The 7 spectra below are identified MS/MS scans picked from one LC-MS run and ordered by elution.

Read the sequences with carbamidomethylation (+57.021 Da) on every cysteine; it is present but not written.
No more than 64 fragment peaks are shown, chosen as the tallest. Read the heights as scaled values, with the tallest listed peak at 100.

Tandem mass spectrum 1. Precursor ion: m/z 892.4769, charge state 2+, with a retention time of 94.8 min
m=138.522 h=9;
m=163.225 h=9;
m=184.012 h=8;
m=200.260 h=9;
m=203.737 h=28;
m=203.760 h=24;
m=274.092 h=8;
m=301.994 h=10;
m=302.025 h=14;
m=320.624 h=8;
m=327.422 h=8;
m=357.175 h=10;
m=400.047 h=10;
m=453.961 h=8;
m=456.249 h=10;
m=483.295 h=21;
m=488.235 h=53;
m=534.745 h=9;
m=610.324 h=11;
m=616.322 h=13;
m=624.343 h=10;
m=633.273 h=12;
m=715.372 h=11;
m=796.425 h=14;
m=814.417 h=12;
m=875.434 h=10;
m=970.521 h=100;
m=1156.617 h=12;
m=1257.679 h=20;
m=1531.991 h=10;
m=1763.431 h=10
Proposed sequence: VGLGEATSVPGTVKPEDK
Reliability: very likely, 90%
Next best: none
Mods: none
Precursor mass error: +1.6 ppm
Backbone bonds with an ion: 7 of 17
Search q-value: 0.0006
What each peak is:
m=138.522 h=9 (?);
m=163.225 h=9 (?);
m=184.012 h=8 (?);
m=200.260 h=9 (?);
m=203.737 h=28 (?);
m=203.760 h=24 (?);
m=274.092 h=8 (?);
m=301.994 h=10 (?);
m=302.025 h=14 (?);
m=320.624 h=8 (?);
m=327.422 h=8 (?);
m=357.175 h=10 (internal GLGE);
m=400.047 h=10 (?);
m=453.961 h=8 (?);
m=456.249 h=10 (b5+);
m=483.295 h=21 (internal PGTVK);
m=488.235 h=53 (y4+);
m=534.745 h=9 (?);
m=610.324 h=11 (b7-H2O+);
m=616.322 h=13 (y5+);
m=624.343 h=10 (?);
m=633.273 h=12 (?);
m=715.372 h=11 (b8+);
m=796.425 h=14 (b9-H2O+);
m=814.417 h=12 (b9+);
m=875.434 h=10 (?);
m=970.521 h=100 (y9+);
m=1156.617 h=12 (y11+);
m=1257.679 h=20 (y12+);
m=1531.991 h=10 (?);
m=1763.431 h=10 (?)

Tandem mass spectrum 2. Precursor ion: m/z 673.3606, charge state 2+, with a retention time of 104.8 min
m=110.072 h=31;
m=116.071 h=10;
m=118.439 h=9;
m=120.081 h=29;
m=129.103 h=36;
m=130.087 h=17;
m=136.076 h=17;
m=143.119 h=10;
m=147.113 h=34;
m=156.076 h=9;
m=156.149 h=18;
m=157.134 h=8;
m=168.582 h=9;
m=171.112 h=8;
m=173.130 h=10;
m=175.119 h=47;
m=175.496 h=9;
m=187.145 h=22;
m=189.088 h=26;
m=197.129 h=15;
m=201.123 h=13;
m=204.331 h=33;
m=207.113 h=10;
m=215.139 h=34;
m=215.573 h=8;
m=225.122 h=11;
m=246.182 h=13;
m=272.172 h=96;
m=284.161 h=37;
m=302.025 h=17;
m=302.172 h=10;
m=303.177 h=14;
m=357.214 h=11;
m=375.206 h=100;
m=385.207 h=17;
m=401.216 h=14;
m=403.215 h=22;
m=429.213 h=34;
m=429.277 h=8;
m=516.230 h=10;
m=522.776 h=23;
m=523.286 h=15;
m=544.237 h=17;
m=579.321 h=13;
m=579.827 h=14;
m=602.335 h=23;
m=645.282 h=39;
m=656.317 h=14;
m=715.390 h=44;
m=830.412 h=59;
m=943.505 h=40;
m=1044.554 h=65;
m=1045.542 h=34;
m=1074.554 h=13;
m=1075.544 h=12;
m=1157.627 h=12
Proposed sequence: STITLDWKEPR
Reliability: near certain, 99%
Next best: none
Mods: none
Precursor mass error: +2.1 ppm
Backbone bonds with an ion: 8 of 10
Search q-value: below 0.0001
What each peak is:
m=110.072 h=31 (?);
m=116.071 h=10 (?);
m=118.439 h=9 (?);
m=120.081 h=29 (?);
m=129.103 h=36 (?);
m=130.087 h=17 (?);
m=136.076 h=17 (?);
m=143.119 h=10 (?);
m=147.113 h=34 (?);
m=156.076 h=9 (?);
m=156.149 h=18 (?);
m=157.134 h=8 (?);
m=168.582 h=9 (?);
m=171.112 h=8 (?);
m=173.130 h=10 (?);
m=175.119 h=47 (y1+);
m=175.496 h=9 (?);
m=187.145 h=22 (internal TI-CO);
m=189.088 h=26 (b2+);
m=197.129 h=15 (internal TI-H2O);
m=201.123 h=13 (?);
m=204.331 h=33 (?);
m=207.113 h=10 (?);
m=215.139 h=34 (internal TI);
m=215.573 h=8 (?);
m=225.122 h=11 (?);
m=246.182 h=13 (?);
m=272.172 h=96 (y2+);
m=284.161 h=37 (b3-H2O+);
m=302.025 h=17 (?);
m=302.172 h=10 (b3+);
m=303.177 h=14 (?);
m=357.214 h=11 (?);
m=375.206 h=100 (?);
m=385.207 h=17 (b4-H2O+);
m=401.216 h=14 (y3+);
m=403.215 h=22 (b4+);
m=429.213 h=34 (?);
m=429.277 h=8 (?);
m=516.230 h=10 (?);
m=522.776 h=23 (y8++);
m=523.286 h=15 (?);
m=544.237 h=17 (?);
m=579.321 h=13 (y9++);
m=579.827 h=14 (y9++ iso1);
m=602.335 h=23 (?);
m=645.282 h=39 (?);
m=656.317 h=14 (?);
m=715.390 h=44 (y5+);
m=830.412 h=59 (y6+);
m=943.505 h=40 (y7+);
m=1044.554 h=65 (y8+);
m=1045.542 h=34 (?);
m=1074.554 h=13 (b9+);
m=1075.544 h=12 (?);
m=1157.627 h=12 (y9+)

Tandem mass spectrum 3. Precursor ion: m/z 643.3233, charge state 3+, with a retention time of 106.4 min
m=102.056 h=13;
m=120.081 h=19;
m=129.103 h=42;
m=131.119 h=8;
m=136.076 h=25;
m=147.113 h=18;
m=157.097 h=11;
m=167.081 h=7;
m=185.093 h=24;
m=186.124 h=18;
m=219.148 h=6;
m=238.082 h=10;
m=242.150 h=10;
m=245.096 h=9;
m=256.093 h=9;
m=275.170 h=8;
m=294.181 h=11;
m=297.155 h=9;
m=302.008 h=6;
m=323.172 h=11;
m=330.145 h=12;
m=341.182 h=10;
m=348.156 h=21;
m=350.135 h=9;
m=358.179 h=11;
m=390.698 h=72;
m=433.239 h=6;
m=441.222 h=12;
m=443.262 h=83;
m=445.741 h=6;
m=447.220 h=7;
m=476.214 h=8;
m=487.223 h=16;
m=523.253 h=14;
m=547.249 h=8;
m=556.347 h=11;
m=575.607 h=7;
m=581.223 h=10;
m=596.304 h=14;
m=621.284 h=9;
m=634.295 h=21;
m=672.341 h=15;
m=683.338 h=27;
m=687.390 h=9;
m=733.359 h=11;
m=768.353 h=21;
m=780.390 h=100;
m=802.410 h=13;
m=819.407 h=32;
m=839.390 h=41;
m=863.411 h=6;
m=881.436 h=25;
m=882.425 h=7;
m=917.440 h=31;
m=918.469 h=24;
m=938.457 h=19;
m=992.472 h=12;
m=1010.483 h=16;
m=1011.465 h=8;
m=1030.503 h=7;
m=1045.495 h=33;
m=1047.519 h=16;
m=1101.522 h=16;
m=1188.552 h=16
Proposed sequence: GKPM(+15.99)LEFVETPSYQASK
Reliability: near certain, 99%
Next best: none
Mods: oxidation on M4
Precursor mass error: +4.3 ppm
Backbone bonds with an ion: 10 of 16
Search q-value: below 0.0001
What each peak is:
m=102.056 h=13 (immonium E);
m=120.081 h=19 (immonium F);
m=129.103 h=42 (y1-H2O+);
m=131.119 h=8 (?);
m=136.076 h=25 (immonium Y);
m=147.113 h=18 (y1+);
m=157.097 h=11 (internal PS-CO);
m=167.081 h=7 (internal PS-H2O);
m=185.093 h=24 (internal PS);
m=186.124 h=18 (b2+);
m=219.148 h=6 (?);
m=238.082 h=10 (?);
m=242.150 h=10 (?);
m=245.096 h=9 (internal PM(+15.99));
m=256.093 h=9 (?);
m=275.170 h=8 (?);
m=294.181 h=11 (?);
m=297.155 h=9 (?);
m=302.008 h=6 (?);
m=323.172 h=11 (?);
m=330.145 h=12 (internal PSY-H2O);
m=341.182 h=10 (?);
m=348.156 h=21 (internal PSY);
m=350.135 h=9 (?);
m=358.179 h=11 (internal PM(+15.99)L);
m=390.698 h=72 (y7++);
m=433.239 h=6 (y4+);
m=441.222 h=12 (y8++);
m=443.262 h=83 (?);
m=445.741 h=6 (?);
m=447.220 h=7 (?);
m=476.214 h=8 (internal PSYQ);
m=487.223 h=16 (internal PM(+15.99)LE);
m=523.253 h=14 (?);
m=547.249 h=8 (internal PSYQA);
m=556.347 h=11 (?);
m=575.607 h=7 (?);
m=581.223 h=10 (?);
m=596.304 h=14 (y5+);
m=621.284 h=9 (?);
m=634.295 h=21 (internal PM(+15.99)LEF);
m=672.341 h=15 (b6+);
m=683.338 h=27 (y6+);
m=687.390 h=9 (?);
m=733.359 h=11 (internal PM(+15.99)LEFV);
m=768.353 h=21 (?);
m=780.390 h=100 (y7+);
m=802.410 h=13 (?);
m=819.407 h=32 (b7+);
m=839.390 h=41 (b15-NH3++);
m=863.411 h=6 (?);
m=881.436 h=25 (y8+);
m=882.425 h=7 (b16-H2O++);
m=917.440 h=31 (?);
m=918.469 h=24 (b8+);
m=938.457 h=19 (?);
m=992.472 h=12 (y9-H2O+);
m=1010.483 h=16 (y9+);
m=1011.465 h=8 (?);
m=1030.503 h=7 (?);
m=1045.495 h=33 (?);
m=1047.519 h=16 (b9+);
m=1101.522 h=16 (?);
m=1188.552 h=16 (?)

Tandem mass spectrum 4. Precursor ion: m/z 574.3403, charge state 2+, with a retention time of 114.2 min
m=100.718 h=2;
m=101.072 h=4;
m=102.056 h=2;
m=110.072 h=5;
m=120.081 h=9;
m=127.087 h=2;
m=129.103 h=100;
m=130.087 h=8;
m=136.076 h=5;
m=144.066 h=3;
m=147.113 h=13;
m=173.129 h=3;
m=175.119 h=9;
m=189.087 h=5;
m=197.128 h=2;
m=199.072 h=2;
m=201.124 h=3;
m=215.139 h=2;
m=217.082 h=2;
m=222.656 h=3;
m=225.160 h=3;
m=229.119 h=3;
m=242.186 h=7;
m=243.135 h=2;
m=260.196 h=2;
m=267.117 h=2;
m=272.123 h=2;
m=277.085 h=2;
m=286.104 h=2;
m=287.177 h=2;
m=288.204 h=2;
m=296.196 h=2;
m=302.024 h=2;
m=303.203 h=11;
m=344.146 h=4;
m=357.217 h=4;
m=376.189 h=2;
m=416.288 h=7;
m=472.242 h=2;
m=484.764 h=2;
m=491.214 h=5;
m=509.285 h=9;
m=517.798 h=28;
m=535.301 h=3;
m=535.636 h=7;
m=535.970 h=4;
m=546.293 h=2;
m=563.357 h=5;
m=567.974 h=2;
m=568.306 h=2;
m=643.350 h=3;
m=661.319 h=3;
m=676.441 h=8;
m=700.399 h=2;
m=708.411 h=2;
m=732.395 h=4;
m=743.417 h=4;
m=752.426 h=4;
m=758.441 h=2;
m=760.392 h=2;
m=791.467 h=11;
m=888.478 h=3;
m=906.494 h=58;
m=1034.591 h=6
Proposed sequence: LKDDLFLGVK
Reliability: near certain, 99%
Next best: none
Mods: none
Precursor mass error: +1.0 ppm
Backbone bonds with an ion: 8 of 9
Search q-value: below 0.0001
What each peak is:
m=100.718 h=2 (?);
m=101.072 h=4 (?);
m=102.056 h=2 (?);
m=110.072 h=5 (?);
m=120.081 h=9 (immonium F);
m=127.087 h=2 (?);
m=129.103 h=100 (y1-H2O+);
m=130.087 h=8 (y1-NH3+);
m=136.076 h=5 (?);
m=144.066 h=3 (?);
m=147.113 h=13 (y1+);
m=173.129 h=3 (?);
m=175.119 h=9 (?);
m=189.087 h=5 (?);
m=197.128 h=2 (?);
m=199.072 h=2 (?);
m=201.124 h=3 (internal DL-CO);
m=215.139 h=2 (?);
m=217.082 h=2 (?);
m=222.656 h=3 (?);
m=225.160 h=3 (b2-NH3+);
m=229.119 h=3 (internal DL);
m=242.186 h=7 (b2+);
m=243.135 h=2 (?);
m=260.196 h=2 (?);
m=267.117 h=2 (?);
m=272.123 h=2 (?);
m=277.085 h=2 (?);
m=286.104 h=2 (?);
m=287.177 h=2 (?);
m=288.204 h=2 (?);
m=296.196 h=2 (?);
m=302.024 h=2 (?);
m=303.203 h=11 (y3+);
m=344.146 h=4 (internal DDL);
m=357.217 h=4 (b3+);
m=376.189 h=2 (internal DLF);
m=416.288 h=7 (y4+);
m=472.242 h=2 (b4+);
m=484.764 h=2 (?);
m=491.214 h=5 (internal DDLF);
m=509.285 h=9 (y9-NH3++);
m=517.798 h=28 (y9++);
m=535.301 h=3 (?);
m=535.636 h=7 (?);
m=535.970 h=4 (?);
m=546.293 h=2 (?);
m=563.357 h=5 (y5+);
m=567.974 h=2 (?);
m=568.306 h=2 (?);
m=643.350 h=3 (?);
m=661.319 h=3 (?);
m=676.441 h=8 (y6+);
m=700.399 h=2 (?);
m=708.411 h=2 (?);
m=732.395 h=4 (b6+);
m=743.417 h=4 (?);
m=752.426 h=4 (?);
m=758.441 h=2 (?);
m=760.392 h=2 (?);
m=791.467 h=11 (y7+);
m=888.478 h=3 (y8-H2O+);
m=906.494 h=58 (y8+);
m=1034.591 h=6 (y9+)

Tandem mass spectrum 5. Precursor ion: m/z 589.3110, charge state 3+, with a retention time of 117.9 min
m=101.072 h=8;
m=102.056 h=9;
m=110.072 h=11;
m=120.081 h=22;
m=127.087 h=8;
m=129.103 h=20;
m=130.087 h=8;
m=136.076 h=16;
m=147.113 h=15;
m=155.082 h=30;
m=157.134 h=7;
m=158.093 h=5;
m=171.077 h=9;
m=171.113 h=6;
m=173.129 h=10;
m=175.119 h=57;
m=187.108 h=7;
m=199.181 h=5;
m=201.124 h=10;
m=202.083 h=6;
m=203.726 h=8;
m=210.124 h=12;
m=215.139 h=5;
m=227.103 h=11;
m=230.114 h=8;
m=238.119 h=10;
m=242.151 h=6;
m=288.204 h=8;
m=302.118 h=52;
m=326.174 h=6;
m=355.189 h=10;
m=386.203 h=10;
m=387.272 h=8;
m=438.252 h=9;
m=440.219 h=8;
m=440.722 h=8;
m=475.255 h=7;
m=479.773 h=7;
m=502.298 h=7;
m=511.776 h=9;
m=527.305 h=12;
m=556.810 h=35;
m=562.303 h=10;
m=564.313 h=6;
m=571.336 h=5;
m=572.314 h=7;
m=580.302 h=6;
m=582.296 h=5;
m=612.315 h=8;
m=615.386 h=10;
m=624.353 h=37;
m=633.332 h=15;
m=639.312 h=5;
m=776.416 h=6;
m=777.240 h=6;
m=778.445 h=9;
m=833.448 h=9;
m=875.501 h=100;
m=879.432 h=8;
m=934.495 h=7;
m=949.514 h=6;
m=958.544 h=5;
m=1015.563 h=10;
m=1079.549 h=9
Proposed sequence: TQASTVATGPEVPPPWK
Reliability: very likely, 90%
Next best: none
Mods: none
Precursor mass error: +3.7 ppm
Backbone bonds with an ion: 5 of 16
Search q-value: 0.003
What each peak is:
m=101.072 h=8 (immonium Q);
m=102.056 h=9 (immonium E);
m=110.072 h=11 (?);
m=120.081 h=22 (?);
m=127.087 h=8 (?);
m=129.103 h=20 (y1-H2O+);
m=130.087 h=8 (y1-NH3+);
m=136.076 h=16 (?);
m=147.113 h=15 (y1+);
m=155.082 h=30 (?);
m=157.134 h=7 (?);
m=158.093 h=5 (?);
m=171.077 h=9 (?);
m=171.113 h=6 (?);
m=173.129 h=10 (?);
m=175.119 h=57 (?);
m=187.108 h=7 (?);
m=199.181 h=5 (?);
m=201.124 h=10 (?);
m=202.083 h=6 (?);
m=203.726 h=8 (?);
m=210.124 h=12 (?);
m=215.139 h=5 (?);
m=227.103 h=11 (?);
m=230.114 h=8 (b2+);
m=238.119 h=10 (?);
m=242.151 h=6 (?);
m=288.204 h=8 (?);
m=302.118 h=52 (?);
m=326.174 h=6 (?);
m=355.189 h=10 (?);
m=386.203 h=10 (?);
m=387.272 h=8 (?);
m=438.252 h=9 (?);
m=440.219 h=8 (?);
m=440.722 h=8 (?);
m=475.255 h=7 (y8++);
m=479.773 h=7 (?);
m=502.298 h=7 (?);
m=511.776 h=9 (?);
m=527.305 h=12 (y4+);
m=556.810 h=35 (?);
m=562.303 h=10 (?);
m=564.313 h=6 (?);
m=571.336 h=5 (?);
m=572.314 h=7 (?);
m=580.302 h=6 (?);
m=582.296 h=5 (?);
m=612.315 h=8 (?);
m=615.386 h=10 (?);
m=624.353 h=37 (y5+);
m=633.332 h=15 (?);
m=639.312 h=5 (?);
m=776.416 h=6 (?);
m=777.240 h=6 (?);
m=778.445 h=9 (?);
m=833.448 h=9 (?);
m=875.501 h=100 (?);
m=879.432 h=8 (?);
m=934.495 h=7 (?);
m=949.514 h=6 (y8+);
m=958.544 h=5 (?);
m=1015.563 h=10 (?);
m=1079.549 h=9 (?)

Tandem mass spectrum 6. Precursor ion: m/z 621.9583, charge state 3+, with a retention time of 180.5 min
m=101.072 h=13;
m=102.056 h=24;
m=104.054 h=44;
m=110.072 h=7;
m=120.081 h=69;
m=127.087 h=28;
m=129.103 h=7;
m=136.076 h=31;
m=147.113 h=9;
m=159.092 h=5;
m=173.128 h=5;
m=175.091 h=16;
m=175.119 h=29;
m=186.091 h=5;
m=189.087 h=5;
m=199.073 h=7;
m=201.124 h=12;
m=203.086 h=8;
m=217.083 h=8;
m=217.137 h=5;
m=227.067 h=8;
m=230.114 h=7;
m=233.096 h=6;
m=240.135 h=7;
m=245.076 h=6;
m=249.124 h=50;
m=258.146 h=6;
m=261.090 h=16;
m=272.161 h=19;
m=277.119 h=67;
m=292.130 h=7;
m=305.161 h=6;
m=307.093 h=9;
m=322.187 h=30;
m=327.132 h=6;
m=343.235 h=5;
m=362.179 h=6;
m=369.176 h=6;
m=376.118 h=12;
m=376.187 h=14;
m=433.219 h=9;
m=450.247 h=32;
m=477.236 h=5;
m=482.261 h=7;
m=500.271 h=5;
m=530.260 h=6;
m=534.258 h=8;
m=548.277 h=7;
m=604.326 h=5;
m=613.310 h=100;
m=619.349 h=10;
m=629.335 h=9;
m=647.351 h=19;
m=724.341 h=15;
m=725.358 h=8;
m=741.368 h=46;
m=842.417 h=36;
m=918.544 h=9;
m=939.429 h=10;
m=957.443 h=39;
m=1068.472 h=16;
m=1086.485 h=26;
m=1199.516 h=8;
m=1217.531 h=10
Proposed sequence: FEVTGLMEDTQYQFR
Reliability: near certain, 99%
Next best: none
Mods: none
Precursor mass error: +1.2 ppm
Backbone bonds with an ion: 13 of 14
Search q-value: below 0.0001
What each peak is:
m=101.072 h=13 (immonium Q);
m=102.056 h=24 (immonium E);
m=104.054 h=44 (immonium M);
m=110.072 h=7 (?);
m=120.081 h=69 (immonium F);
m=127.087 h=28 (?);
m=129.103 h=7 (?);
m=136.076 h=31 (immonium Y);
m=147.113 h=9 (?);
m=159.092 h=5 (?);
m=173.128 h=5 (internal VT-CO);
m=175.091 h=16 (?);
m=175.119 h=29 (y1+);
m=186.091 h=5 (?);
m=189.087 h=5 (internal DT-CO);
m=199.073 h=7 (internal DT-H2O);
m=201.124 h=12 (internal VT);
m=203.086 h=8 (?);
m=217.083 h=8 (internal DT);
m=217.137 h=5 (?);
m=227.067 h=8 (internal ED-H2O);
m=230.114 h=7 (internal TQ);
m=233.096 h=6 (internal ME-CO);
m=240.135 h=7 (internal VTG-H2O);
m=245.076 h=6 (internal ED);
m=249.124 h=50 (a2+);
m=258.146 h=6 (internal VTG);
m=261.090 h=16 (internal ME);
m=272.161 h=19 (internal TGL);
m=277.119 h=67 (b2+);
m=292.130 h=7 (internal QY);
m=305.161 h=6 (y2-NH3+);
m=307.093 h=9 (?);
m=322.187 h=30 (y2+);
m=327.132 h=6 (?);
m=343.235 h=5 (?);
m=362.179 h=6 (?);
m=369.176 h=6 (?);
m=376.118 h=12 (internal MED);
m=376.187 h=14 (b3+);
m=433.219 h=9 (y3-NH3+);
m=450.247 h=32 (y3+);
m=477.236 h=5 (b4+);
m=482.261 h=7 (?);
m=500.271 h=5 (?);
m=530.260 h=6 (?);
m=534.258 h=8 (b5+);
m=548.277 h=7 (?);
m=604.326 h=5 (?);
m=613.310 h=100 (y4+);
m=619.349 h=10 (?);
m=629.335 h=9 (b6-H2O+);
m=647.351 h=19 (?);
m=724.341 h=15 (y5-NH3+);
m=725.358 h=8 (?);
m=741.368 h=46 (y5+);
m=842.417 h=36 (y6+);
m=918.544 h=9 (?);
m=939.429 h=10 (y7-H2O+);
m=957.443 h=39 (y7+);
m=1068.472 h=16 (y8-H2O+);
m=1086.485 h=26 (y8+);
m=1199.516 h=8 (y9-H2O+);
m=1217.531 h=10 (y9+)

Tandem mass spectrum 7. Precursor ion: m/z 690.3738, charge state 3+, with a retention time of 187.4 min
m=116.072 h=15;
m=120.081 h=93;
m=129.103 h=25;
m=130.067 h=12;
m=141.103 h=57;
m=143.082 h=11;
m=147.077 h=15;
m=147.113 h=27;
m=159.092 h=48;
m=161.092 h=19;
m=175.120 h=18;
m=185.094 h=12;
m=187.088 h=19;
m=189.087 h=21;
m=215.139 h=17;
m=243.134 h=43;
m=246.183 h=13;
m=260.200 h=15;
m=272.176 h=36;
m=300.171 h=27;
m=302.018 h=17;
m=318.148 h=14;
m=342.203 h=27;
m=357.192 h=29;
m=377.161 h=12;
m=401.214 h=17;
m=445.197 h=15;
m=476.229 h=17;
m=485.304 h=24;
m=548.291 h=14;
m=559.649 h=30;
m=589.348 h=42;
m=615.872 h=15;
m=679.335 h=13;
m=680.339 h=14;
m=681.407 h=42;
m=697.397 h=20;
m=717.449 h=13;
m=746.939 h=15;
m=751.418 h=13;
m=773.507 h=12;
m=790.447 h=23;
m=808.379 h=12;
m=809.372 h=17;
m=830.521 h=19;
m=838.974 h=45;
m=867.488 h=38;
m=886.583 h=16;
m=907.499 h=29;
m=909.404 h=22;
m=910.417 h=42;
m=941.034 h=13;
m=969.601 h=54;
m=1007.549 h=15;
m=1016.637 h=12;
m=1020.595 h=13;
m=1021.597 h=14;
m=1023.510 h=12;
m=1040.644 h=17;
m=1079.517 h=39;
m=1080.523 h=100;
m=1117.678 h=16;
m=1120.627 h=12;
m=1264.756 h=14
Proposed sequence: STFGPSVEFTSVLKPVFAR
Reliability: near certain, 99%
Next best: none
Mods: none
Precursor mass error: +0.1 ppm
Backbone bonds with an ion: 13 of 18
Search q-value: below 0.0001
What each peak is:
m=116.072 h=15 (?);
m=120.081 h=93 (immonium F);
m=129.103 h=25 (?);
m=130.067 h=12 (?);
m=141.103 h=57 (?);
m=143.082 h=11 (?);
m=147.077 h=15 (?);
m=147.113 h=27 (?);
m=159.092 h=48 (?);
m=161.092 h=19 (a2+);
m=175.120 h=18 (y1+);
m=185.094 h=12 (?);
m=187.088 h=19 (?);
m=189.087 h=21 (b2+);
m=215.139 h=17 (?);
m=243.134 h=43 (?);
m=246.183 h=13 (?);
m=260.200 h=15 (?);
m=272.176 h=36 (?);
m=300.171 h=27 (?);
m=302.018 h=17 (?);
m=318.148 h=14 (b3-H2O+);
m=342.203 h=27 (?);
m=357.192 h=29 (?);
m=377.161 h=12 (?);
m=401.214 h=17 (?);
m=445.197 h=15 (?);
m=476.229 h=17 (?);
m=485.304 h=24 (?);
m=548.291 h=14 (?);
m=559.649 h=30 (?);
m=589.348 h=42 (y5+);
m=615.872 h=15 (?);
m=679.335 h=13 (?);
m=680.339 h=14 (?);
m=681.407 h=42 (?);
m=697.397 h=20 (y12++);
m=717.449 h=13 (y6+);
m=746.939 h=15 (y13++);
m=751.418 h=13 (?);
m=773.507 h=12 (?);
m=790.447 h=23 (y14++);
m=808.379 h=12 (?);
m=809.372 h=17 (?);
m=830.521 h=19 (y7+);
m=838.974 h=45 (y15++);
m=867.488 h=38 (y16++);
m=886.583 h=16 (?);
m=907.499 h=29 (?);
m=909.404 h=22 (?);
m=910.417 h=42 (?);
m=941.034 h=13 (y17++);
m=969.601 h=54 (?);
m=1007.549 h=15 (?);
m=1016.637 h=12 (y9+);
m=1020.595 h=13 (?);
m=1021.597 h=14 (?);
m=1023.510 h=12 (?);
m=1040.644 h=17 (?);
m=1079.517 h=39 (?);
m=1080.523 h=100 (?);
m=1117.678 h=16 (y10+);
m=1120.627 h=12 (?);
m=1264.756 h=14 (y11+)

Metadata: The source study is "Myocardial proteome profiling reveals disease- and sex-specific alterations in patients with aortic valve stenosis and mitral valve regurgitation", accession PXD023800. Species: Homo sapiens. The sample: run type: pooled QC; method: Q Exactive HF-X, label-free data-dependent acquisition, unfractionated. The peptides come from proteins digested with trypsin. Fragmentation: HCD.